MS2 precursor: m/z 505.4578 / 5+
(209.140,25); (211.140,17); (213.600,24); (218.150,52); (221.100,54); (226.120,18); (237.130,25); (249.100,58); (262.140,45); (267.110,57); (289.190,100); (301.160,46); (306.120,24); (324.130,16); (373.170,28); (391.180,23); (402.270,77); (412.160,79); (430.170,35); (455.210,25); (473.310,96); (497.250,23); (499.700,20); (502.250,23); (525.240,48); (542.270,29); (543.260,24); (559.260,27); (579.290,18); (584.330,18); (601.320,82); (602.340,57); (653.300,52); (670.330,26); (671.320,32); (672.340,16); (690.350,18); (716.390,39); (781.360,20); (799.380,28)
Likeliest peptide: EHGPVGLVHVGAHSNTSDKPLEDK
ID confidence: 90%
Modified residues: none
Elemental formula: C108H171N33O37
Bond coverage: 7 of 23
Protein: Guanidino acid hydrolase, mitochondrial (Agmat, Q0D2L3)
Protein positions: 176-199
Taxon: Rattus norvegicus
Residues whose order the peaks leave open: E1-H2, P4-L7, V8-H9, V10-K19, P20-L21, D23-K24
Peak labels:
m/z 262.14: y(2)
m/z 391.18: y(3)
m/z 601.32: y(5)
m/z 301.16: y(5)++
m/z 799.38: y(15)++
m/z 267.11: b(2)
m/z 324.13: b(3)
m/z 690.35: b(7)
m/z 373.17: y(3)-H2O
m/z 249.10: b(2)-H2O
m/z 306.12: b(3)-H2O
m/z 502.25: b(5)-H2O
m/z 559.26: b(6)-H2O
m/z 672.34: b(7)-H2O
m/z 455.21: internal PLED

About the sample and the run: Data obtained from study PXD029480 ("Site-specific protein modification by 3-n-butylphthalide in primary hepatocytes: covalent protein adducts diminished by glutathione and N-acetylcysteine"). Sample origin: Rattus norvegicus. The digestion used trypsin. Note that the instrument was Q Exactive HF-X.